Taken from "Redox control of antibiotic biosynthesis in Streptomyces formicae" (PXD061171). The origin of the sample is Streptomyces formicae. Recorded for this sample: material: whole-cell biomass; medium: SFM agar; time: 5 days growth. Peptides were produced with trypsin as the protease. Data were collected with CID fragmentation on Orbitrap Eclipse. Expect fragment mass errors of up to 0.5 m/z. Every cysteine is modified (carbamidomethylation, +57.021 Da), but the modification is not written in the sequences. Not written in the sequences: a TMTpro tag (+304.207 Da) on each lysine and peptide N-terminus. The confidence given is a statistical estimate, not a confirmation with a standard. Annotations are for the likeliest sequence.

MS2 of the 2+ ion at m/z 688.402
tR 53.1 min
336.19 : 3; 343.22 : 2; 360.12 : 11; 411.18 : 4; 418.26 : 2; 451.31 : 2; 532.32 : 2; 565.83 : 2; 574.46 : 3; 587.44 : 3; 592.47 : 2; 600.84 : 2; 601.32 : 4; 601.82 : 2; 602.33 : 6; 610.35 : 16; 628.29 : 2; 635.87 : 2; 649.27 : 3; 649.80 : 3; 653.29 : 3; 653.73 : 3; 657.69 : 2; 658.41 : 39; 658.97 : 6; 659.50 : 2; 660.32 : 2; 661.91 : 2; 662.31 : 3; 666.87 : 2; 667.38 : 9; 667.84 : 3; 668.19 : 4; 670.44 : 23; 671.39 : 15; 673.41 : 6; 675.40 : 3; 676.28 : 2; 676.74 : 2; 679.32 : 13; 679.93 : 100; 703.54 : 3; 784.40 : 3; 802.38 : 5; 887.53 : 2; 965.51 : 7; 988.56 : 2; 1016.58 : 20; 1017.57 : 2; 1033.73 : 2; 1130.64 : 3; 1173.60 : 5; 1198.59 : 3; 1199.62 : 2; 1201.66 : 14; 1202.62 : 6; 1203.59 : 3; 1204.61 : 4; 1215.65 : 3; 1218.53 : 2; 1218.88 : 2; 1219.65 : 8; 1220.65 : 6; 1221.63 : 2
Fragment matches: 360.12 y3+ +NAR, 673.41 y6+ +LAE, 802.38 y7+ +E, 418.26 b1+ +L, 574.46 b2+ +R, 703.54 b3+ +E, 887.53 b5+ +LA, 1016.58 b6+ +E, 1130.64 b7+ +N, 1201.66 b8+ +A, 343.22 y3-NH3+, 784.40 y7-H2O+, 675.40 a3+, 679.32 parent-H2O++, 1017.57 b6+ iso1, 1202.62 b8+ iso1
Best candidate: LRELAENAR (0.99)
Modifications: only the fixed ones; Chemical formula: C52[13C]7H103N17[15N]2O18; Calculated monoisotopic mass: 1374.7904 Da; Backbone bonds with an ion: 7 of 8; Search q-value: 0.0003; Source protein: Chorismate mutase I (KY5_1980c, A0A291Q628); Precursor neutral mass: 1374.789 Da; Order not fixed by the main ion series: L4-A5